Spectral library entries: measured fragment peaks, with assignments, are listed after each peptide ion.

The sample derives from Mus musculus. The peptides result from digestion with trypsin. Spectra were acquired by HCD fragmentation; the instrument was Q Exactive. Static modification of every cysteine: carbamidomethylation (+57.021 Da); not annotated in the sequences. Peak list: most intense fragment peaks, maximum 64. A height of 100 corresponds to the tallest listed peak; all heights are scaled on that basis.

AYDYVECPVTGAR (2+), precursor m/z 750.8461
(115.5070, 2),
(120.0813, 3),
(129.1024, 3),
(136.0760, 48) imm Y,
(140.1068, 2),
(159.6247, 2),
(175.1192, 17) y1,
(197.1293, 3) int. PV,
(207.1133, 42) a2,
(214.1548, 2),
(227.1770, 4),
(229.1195, 2) int. VE,
(235.1085, 20) b2,
(235.1443, 5),
(251.1033, 15) int. YD-CO,
(268.8110, 2),
(278.1494, 2),
(279.0980, 27) int. YD,
(294.1826, 4),
(303.1792, 2) y3,
(350.1346, 60) b3,
(366.7378, 2),
(378.1654, 10) int. DYV,
(404.2252, 8) y4,
(442.1610, 4) int. YDY,
(449.2028, 4),
(485.2032, 14) a4,
(513.1981, 5) b4,
(567.2481, 3),
(578.4269, 2),
(600.3478, 43) y6,
(612.2648, 3) b5,
(741.8478, 4),
(760.3776, 46) y7,
(850.3840, 3),
(871.4145, 8) y8-H2O,
(889.4210, 100) y8,
(902.4581, 4),
(988.4877, 47) y9,
(988.6704, 4),
(1151.5555, 19) y10,
(1206.5468, 7),
(1266.5759, 26) y11,
(1268.5544, 3),
(1502.2991, 3)
Confidence: 99%

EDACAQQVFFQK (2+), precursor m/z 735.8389
(120.0812, 75) imm F,
(123.0241, 14),
(129.0667, 23),
(129.1025, 54) y1-H2O,
(130.0867, 18) y1-NH3,
(131.4778, 13),
(133.0433, 63) imm C(cam),
(136.0758, 71),
(143.1186, 23),
(147.1131, 58) y1,
(163.4545, 12),
(171.1134, 62),
(175.1194, 19),
(199.0726, 16),
(200.1033, 21) int. AQ,
(204.0806, 22) int. AC-CO,
(217.0817, 14) a2,
(221.0923, 14),
(221.1287, 33),
(232.0753, 16) int. AC,
(243.1340, 14),
(245.0773, 50) b2,
(249.1216, 13),
(257.1606, 19) y2-H2O,
(258.1449, 26) y2-NH3,
(261.0908, 13),
(270.1055, 15),
(272.1717, 16),
(275.1711, 24) y2,
(292.1283, 18),
(298.1020, 30) b3-H2O,
(315.1302, 24),
(316.1145, 21) b3,
(360.1349, 16) int. CAQ,
(363.1653, 20),
(367.1236, 26),
(422.2384, 81) y3,
(458.1323, 17) b4-H2O,
(502.6218, 16),
(569.3059, 99) y4,
(668.3760, 30) y5,
(779.4070, 31) y6-NH3,
(796.4340, 32) y6,
(808.4111, 16),
(888.3840, 25),
(907.4566, 23) y7-NH3,
(924.4919, 57) y7,
(977.5152, 21),
(995.5367, 100) y8,
(1078.5518, 18),
(1300.6473, 21)
Confidence: 99%

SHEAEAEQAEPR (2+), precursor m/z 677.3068
(110.0714, 6) imm H,
(147.1126, 4),
(158.3540, 3),
(160.9258, 3),
(166.0616, 4),
(175.1186, 4) y1,
(178.0643, 5),
(197.1038, 8) a2,
(204.0623, 4),
(208.0725, 8),
(225.0988, 100) b2,
(248.6991, 4),
(255.1443, 4) y2-NH3,
(272.1720, 31) y2,
(354.1404, 39) b3,
(425.1787, 6) b4,
(554.2234, 5) b5,
(600.3079, 5) y5,
(633.7897, 6) y11++,
(645.2487, 5),
(650.7791, 5),
(729.3533, 7) y6,
(800.3898, 21) y7,
(929.4210, 8),
(1000.4719, 32) y9,
(1032.4927, 6),
(1083.4458, 4),
(1129.5129, 45) y10,
(1130.5012, 25)
Confidence: 99%